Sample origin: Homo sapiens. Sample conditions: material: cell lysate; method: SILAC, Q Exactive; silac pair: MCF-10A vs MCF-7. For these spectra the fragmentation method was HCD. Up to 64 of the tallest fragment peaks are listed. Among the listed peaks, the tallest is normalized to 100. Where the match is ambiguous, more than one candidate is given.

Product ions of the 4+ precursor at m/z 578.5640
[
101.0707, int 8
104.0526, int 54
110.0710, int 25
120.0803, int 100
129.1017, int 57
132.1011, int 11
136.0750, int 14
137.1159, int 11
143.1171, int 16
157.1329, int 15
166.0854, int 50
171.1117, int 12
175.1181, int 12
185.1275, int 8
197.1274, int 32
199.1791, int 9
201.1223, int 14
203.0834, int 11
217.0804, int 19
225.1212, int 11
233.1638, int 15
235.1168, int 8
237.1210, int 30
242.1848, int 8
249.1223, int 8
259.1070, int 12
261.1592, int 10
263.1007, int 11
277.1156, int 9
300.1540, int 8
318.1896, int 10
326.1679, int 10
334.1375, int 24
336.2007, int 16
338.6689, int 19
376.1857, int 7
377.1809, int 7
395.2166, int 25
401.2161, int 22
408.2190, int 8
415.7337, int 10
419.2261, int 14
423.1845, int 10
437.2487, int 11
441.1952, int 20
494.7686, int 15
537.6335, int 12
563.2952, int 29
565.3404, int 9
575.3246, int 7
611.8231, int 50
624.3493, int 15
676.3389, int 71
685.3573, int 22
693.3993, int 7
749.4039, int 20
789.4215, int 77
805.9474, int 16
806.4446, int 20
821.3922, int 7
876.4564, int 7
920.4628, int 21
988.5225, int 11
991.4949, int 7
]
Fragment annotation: Q immonium 101.07; H immonium 110.07; F immonium 120.08; Y immonium 136.08; y1 175.12; a2 197.13; b2 225.12; b3 326.17; internal-DFI 376.19; y10³⁺ 408.22; y6²⁺ 415.73; b4-H2O 423.18; y3 437.25; b4 441.20; y8²⁺ 494.77; y13³⁺ 537.63; y9²⁺ 563.30; y4 565.34; y14³⁺ 575.32; y10²⁺ 611.82; y15³⁺ 624.35; y11²⁺ 685.36; y5 693.40; y12²⁺ 749.40; y13²⁺ 805.95; y13²⁺+i 806.44; y8 988.52
Matches: {"(pyro)-QLTDFILKFPHSAHQKYVR": 0.99}
Theoretical neutral mass: 2310.2273 Da
Error: -0.2 ppm
Backbone bonds with an ion: 15 of 18
Protein's organism: Homo sapiens
Precursor neutral mass: 2310.227 Da